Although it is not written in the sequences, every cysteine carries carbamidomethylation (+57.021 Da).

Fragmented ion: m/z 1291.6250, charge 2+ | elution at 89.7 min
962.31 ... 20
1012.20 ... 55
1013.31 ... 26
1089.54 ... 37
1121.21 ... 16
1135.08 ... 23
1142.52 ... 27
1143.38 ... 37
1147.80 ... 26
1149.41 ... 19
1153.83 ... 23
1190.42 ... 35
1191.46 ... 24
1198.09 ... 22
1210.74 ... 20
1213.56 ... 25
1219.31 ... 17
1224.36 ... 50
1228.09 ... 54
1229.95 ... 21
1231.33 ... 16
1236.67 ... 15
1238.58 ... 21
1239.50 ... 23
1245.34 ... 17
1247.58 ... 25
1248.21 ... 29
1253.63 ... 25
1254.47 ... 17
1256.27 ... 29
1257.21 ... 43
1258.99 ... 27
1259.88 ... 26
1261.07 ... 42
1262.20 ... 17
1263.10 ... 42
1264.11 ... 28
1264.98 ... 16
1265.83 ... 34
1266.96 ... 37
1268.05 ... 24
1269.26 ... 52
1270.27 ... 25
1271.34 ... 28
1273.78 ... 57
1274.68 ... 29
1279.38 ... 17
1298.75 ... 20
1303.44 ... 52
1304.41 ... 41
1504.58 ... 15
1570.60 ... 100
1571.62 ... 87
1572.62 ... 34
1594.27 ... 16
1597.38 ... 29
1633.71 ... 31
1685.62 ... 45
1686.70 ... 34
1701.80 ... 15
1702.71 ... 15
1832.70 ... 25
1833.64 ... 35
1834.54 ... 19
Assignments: [(962.31, "y8"), (1012.20, "b9"), (1013.31, "b9 13C"), (1190.42, "y10"), (1191.46, "y10 13C"), (1279.38, "b12"), (1303.44, "y11"), (1304.41, "y11 13C"), (1570.60, "y14"), (1571.62, "y14 13C"), (1685.62, "y15"), (1686.70, "y15 13C"), (1832.70, "y16")]
Leading candidate: VYDN(deam)GSIFDPAVLDLTDEDLLEK
Chance of being right: 60%
Alternative assignments: nothing close
Observed mass: 2581.235 Da

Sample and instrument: The proteins had been digested by trypsin. Fragmentation used: CID. Expect fragment mass errors of up to 0.5 m/z.